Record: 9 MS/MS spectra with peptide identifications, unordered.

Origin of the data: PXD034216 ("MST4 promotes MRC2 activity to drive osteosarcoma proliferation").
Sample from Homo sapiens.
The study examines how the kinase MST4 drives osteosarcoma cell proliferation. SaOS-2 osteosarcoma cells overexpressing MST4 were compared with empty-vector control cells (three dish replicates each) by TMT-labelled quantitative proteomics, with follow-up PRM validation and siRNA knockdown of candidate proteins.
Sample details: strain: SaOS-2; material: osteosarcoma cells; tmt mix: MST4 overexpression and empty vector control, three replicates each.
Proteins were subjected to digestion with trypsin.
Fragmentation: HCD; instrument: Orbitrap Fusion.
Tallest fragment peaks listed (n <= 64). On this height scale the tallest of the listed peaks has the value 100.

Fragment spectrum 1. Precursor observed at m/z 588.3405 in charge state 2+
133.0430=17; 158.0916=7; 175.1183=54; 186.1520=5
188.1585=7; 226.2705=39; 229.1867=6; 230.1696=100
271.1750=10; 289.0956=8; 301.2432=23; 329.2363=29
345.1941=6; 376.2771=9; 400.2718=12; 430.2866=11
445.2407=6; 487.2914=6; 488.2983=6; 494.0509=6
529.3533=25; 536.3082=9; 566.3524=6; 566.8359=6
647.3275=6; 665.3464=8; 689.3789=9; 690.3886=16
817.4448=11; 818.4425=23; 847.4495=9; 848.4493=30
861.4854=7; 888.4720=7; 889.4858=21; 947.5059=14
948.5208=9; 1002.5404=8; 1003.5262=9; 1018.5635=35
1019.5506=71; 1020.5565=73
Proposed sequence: [+229.1629]-VTVC[+57.0215]QALR
ID confidence: secure, 99%
Calculated mass: 1174.6695 Da
Explained intensity: 41%
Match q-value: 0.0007
Observed mass: 1174.666 Da
Residues whose order the peaks leave open: none
Peak assignments:
mz,ion
133.0430,immonium C(cam)
158.0916,y1-NH3
175.1183,y1
230.1696,cleaved tag
271.1750,y2-NH3
301.2432,a1
329.2363,b1
430.2866,b2
487.2914,y4
529.3533,b3
647.3275,y5
689.3789,b4
817.4448,b5
847.4495,y7
888.4720,b6

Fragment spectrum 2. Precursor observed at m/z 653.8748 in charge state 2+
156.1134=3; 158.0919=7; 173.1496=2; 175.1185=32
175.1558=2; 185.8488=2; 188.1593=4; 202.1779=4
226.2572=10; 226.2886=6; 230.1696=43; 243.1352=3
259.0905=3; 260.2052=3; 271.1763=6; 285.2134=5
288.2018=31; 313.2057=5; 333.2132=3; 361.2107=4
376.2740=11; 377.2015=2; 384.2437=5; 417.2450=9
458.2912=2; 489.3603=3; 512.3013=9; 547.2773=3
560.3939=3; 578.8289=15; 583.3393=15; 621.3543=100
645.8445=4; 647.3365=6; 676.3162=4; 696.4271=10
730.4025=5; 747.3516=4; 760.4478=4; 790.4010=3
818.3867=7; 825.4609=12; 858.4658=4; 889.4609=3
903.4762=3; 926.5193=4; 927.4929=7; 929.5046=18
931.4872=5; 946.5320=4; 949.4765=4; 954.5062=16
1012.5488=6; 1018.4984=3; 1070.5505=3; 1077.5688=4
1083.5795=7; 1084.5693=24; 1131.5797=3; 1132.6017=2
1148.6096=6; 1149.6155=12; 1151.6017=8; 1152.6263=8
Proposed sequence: [+229.1629]-MGEEAALK[+229.1629]
ID confidence: probable, 90%
Calculated mass: 1305.7368 Da
Explained intensity: 20%
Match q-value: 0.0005
Observed mass: 1305.735 Da
Residues whose order the peaks leave open: G2-E3
Peak assignments:
mz,ion
230.1696,cleaved tag
333.2132,a1
361.2107,b1
376.2740,y1
489.3603,y2
547.2773,b3
560.3939,y3
676.3162,b4
747.3516,b5
818.3867,b6
903.4762,a7
929.5046,y7-NH3
931.4872,b7
946.5320,y7

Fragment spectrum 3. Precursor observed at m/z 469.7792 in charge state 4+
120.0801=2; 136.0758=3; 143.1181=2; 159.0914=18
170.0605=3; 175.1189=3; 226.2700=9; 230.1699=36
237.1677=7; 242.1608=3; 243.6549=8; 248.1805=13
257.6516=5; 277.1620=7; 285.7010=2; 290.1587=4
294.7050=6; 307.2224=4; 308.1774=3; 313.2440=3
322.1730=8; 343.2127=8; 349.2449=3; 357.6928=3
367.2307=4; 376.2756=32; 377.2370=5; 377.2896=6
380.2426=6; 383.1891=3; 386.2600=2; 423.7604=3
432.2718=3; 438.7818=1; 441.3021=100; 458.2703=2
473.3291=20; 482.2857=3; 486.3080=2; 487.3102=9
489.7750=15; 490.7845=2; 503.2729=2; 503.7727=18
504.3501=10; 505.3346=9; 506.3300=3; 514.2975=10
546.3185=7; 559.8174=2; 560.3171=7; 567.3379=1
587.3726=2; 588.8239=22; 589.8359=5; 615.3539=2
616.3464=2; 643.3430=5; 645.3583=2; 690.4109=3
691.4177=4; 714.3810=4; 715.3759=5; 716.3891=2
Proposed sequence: [+229.1629]-K[+229.1629]GDSC[+57.0215]LGINPK[+229.1629]
ID confidence: secure, 99%
Calculated mass: 1875.0857 Da
Explained intensity: 30%
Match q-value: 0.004
Observed mass: 1875.088 Da
Residues whose order the peaks leave open: K1-D3
Peak assignments:
mz,ion
230.1699,cleaved tag
237.1677,y2++
376.2756,y1
380.2426,b3++
423.7604,b4++
473.3291,y2
503.7727,b5++
560.3171,b6++
587.3726,y3
588.8239,b7++

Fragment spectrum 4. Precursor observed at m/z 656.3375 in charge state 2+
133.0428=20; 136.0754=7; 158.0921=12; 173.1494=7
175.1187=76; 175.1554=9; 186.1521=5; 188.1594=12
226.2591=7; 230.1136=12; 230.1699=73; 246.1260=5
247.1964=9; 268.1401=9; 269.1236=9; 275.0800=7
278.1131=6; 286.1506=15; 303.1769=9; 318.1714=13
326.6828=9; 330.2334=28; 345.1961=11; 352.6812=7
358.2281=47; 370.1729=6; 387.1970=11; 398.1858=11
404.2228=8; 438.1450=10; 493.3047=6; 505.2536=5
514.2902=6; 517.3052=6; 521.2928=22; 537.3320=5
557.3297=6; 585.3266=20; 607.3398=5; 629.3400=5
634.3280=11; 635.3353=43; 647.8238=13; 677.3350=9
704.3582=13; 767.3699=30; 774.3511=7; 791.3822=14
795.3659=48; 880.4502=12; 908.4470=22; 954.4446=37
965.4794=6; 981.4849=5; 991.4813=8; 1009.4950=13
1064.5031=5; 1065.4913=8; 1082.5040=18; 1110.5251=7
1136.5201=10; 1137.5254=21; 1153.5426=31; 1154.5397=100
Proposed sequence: [+229.1629]-QYNC[+57.0215]LTQR
ID confidence: secure, 99%
Calculated mass: 1310.6604 Da
Explained intensity: 60%
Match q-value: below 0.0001
Observed mass: 1310.660 Da
Residues whose order the peaks leave open: none
Peak assignments:
mz,ion
133.0428,immonium C(cam)
136.0754,immonium Y
158.0921,y1-NH3
175.1187,y1
230.1136,internal TQ
230.1699,cleaved tag
275.0800,internal NC[+57.0215]
278.1131,internal YN
286.1506,y2-NH3
303.1769,y2
330.2334,a1
358.2281,b1
387.1970,y3-NH3
404.2228,y3
438.1450,internal YNC[+57.0215]
517.3052,y4
521.2928,b2
607.3398,a3
635.3353,b3
647.8238,p-NH3++
677.3350,y5
767.3699,a4
774.3511,y6-NH3
791.3822,y6
795.3659,b4
880.4502,a5
908.4470,b5
954.4446,y7
991.4813,b6-H2O
1009.4950,b6

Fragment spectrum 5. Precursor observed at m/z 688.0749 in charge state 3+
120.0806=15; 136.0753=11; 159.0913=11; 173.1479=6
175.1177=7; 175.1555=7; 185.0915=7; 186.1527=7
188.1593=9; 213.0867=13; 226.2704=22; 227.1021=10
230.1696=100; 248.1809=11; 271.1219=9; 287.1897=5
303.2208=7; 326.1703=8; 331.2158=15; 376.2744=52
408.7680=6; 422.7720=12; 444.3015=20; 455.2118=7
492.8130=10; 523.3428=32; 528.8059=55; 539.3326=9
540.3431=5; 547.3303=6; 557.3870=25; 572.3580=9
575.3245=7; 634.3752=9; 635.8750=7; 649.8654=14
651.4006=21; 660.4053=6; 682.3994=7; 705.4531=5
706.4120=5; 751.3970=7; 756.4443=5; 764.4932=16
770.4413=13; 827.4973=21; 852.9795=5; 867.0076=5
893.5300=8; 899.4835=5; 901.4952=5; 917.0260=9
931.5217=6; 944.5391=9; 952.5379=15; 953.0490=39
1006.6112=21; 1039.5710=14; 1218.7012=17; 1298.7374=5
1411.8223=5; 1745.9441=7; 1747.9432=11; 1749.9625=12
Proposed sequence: [+229.1629]-TLIMRPDLELQFK[+229.1629]
ID confidence: secure, 99%
Calculated mass: 2061.2062 Da
Explained intensity: 63%
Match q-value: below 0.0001
Observed mass: 2061.203 Da
Residues whose order the peaks leave open: M4-R5, P6-D7
Peak assignments:
mz,ion
120.0806,immonium F
185.0915,internal PD-CO
213.0867,internal PD
230.1696,cleaved tag
303.2208,a1
326.1703,internal PDL
331.2158,b1
376.2744,y1
422.7720,b5++
444.3015,b2
455.2118,internal PDLE
523.3428,y2
528.8059,b7++
557.3870,b3
634.3752,y3-NH3
649.8654,b9++
651.4006,y3
682.3994,p-NH3+++
706.4120,b10++
764.4932,y4
770.4413,b11++
827.4973,b5-NH3
893.5300,y5
1006.6112,y6
1039.5710,b7-NH3
1218.7012,y8
1298.7374,b9
1411.8223,b10

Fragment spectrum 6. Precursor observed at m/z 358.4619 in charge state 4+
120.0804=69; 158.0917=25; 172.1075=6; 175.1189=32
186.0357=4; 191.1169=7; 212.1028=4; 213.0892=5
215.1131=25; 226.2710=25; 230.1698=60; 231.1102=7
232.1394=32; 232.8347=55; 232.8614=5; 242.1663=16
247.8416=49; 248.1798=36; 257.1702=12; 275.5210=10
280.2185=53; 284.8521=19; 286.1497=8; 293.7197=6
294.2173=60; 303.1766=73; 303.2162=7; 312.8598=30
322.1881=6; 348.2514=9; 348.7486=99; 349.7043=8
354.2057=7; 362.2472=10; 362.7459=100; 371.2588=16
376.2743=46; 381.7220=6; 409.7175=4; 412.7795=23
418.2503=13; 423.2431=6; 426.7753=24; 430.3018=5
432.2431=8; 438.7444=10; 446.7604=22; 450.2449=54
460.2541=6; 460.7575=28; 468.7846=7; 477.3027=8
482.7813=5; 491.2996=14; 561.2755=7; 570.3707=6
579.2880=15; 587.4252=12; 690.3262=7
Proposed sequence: [+229.1629]-K[+229.1629]HQEFAGR
ID confidence: secure, 99%
Calculated mass: 1429.8196 Da
Explained intensity: 49%
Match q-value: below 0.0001
Observed mass: 1429.818 Da
Residues whose order the peaks leave open: none
Peak assignments:
mz,ion
120.0804,immonium F
158.0917,y1-NH3
175.1189,y1
215.1131,y2-NH3
230.1698,cleaved tag
232.1394,y2
242.1663,b2+++
284.8521,b3+++
286.1497,y3-NH3
294.2173,b1++
303.1766,y3
354.2057,p-NH3++++
362.7459,b2++
426.7753,b3++
450.2449,y4
482.7813,b4-NH3++
491.2996,b4++
561.2755,y5-H2O
579.2880,y5
587.4252,b1

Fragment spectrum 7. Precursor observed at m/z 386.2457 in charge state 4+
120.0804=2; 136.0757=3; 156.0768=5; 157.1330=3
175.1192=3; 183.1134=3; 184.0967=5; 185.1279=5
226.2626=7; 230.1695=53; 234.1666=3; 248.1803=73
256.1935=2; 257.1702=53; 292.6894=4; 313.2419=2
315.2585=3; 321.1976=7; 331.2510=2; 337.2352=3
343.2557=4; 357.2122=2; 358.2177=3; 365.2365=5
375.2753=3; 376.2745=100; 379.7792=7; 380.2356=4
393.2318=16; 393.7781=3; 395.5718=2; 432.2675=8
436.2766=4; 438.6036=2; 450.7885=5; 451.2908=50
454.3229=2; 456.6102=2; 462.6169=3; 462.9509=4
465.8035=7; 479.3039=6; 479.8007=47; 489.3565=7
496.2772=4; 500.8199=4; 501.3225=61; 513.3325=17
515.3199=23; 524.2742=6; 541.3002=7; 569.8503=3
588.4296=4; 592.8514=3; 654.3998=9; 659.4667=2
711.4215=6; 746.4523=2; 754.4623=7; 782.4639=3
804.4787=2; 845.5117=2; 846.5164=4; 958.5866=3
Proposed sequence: [+229.1629]-EIK[+229.1629]EAHK[+229.1629]
ID confidence: probable, 90%
Calculated mass: 1540.9546 Da
Explained intensity: 42%
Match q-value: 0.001
Observed mass: 1540.954 Da
Residues whose order the peaks leave open: E1-K3
Peak assignments:
mz,ion
230.1695,cleaved tag
257.1702,y2++
292.6894,y3++
357.2122,y4++
376.2745,y1
479.8007,b4++
513.3325,y2
515.3199,b5++
958.5866,b4

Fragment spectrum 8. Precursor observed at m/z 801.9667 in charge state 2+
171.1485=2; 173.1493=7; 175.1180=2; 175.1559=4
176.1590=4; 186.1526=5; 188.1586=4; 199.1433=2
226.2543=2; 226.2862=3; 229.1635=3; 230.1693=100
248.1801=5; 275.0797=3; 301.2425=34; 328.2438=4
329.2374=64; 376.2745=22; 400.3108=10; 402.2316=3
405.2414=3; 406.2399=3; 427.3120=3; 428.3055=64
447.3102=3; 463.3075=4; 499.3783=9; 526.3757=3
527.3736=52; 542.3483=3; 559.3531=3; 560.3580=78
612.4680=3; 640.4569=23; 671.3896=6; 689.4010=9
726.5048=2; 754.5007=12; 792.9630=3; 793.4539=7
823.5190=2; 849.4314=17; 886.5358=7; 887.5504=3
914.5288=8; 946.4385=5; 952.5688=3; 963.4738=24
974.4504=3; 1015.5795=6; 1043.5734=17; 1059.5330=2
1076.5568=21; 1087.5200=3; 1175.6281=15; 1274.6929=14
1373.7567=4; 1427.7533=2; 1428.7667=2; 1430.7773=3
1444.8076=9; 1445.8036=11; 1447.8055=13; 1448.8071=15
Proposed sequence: [+229.1629]-VVVLNC[+57.0215]EPSK[+229.1629]
ID confidence: secure, 99%
Calculated mass: 1601.9217 Da
Explained intensity: 82%
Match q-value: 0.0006
Observed mass: 1601.919 Da
Residues whose order the peaks leave open: none
Peak assignments:
mz,ion
171.1485,internal VV-CO
199.1433,internal VV
230.1693,cleaved tag
275.0797,internal NC[+57.0215]
301.2425,a1
329.2374,b1
376.2745,y1
400.3108,a2
428.3055,b2
463.3075,y2
499.3783,a3
527.3736,b3
542.3483,y3-H2O
560.3580,y3
640.4569,b4
671.3896,y4-H2O
689.4010,y4
726.5048,a5
754.5007,b5
792.9630,p-H2O++
793.4539,p-NH3++
849.4314,y5
886.5358,a6
914.5288,b6
946.4385,y6-NH3
963.4738,y6
1015.5795,a7
1043.5734,b7
1059.5330,y7-NH3
1076.5568,y7
1175.6281,y8
1274.6929,y9

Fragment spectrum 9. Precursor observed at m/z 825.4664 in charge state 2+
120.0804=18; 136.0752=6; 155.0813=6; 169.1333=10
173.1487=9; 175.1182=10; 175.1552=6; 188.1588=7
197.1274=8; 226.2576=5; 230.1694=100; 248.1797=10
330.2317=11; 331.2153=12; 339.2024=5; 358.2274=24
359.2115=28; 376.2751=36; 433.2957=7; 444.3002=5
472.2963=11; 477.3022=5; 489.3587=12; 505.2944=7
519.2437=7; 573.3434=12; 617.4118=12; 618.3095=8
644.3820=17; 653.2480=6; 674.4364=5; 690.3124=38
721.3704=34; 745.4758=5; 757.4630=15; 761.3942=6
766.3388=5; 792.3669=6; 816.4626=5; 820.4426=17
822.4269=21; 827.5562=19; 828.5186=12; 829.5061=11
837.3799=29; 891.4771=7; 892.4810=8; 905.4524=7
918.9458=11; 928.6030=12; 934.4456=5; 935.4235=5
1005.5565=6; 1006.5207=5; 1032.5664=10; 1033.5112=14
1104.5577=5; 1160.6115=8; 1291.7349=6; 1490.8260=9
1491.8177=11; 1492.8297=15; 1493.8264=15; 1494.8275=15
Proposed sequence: [+229.1629]-C[+57.0215]EVSSLAGALGK[+229.1629]
ID confidence: probable, 85%
Calculated mass: 1648.9224 Da
Explained intensity: 26%
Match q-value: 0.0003
Observed mass: 1648.918 Da
Residues whose order the peaks leave open: C1-E2
Peak assignments:
mz,ion
230.1694,cleaved tag
376.2751,y1
433.2957,y2
519.2437,b2
617.4118,y4
618.3095,b3
674.4364,y5
745.4758,y6
792.3669,b5
816.4626,p-H2O++
905.4524,b6
1033.5112,b8
1104.5577,b9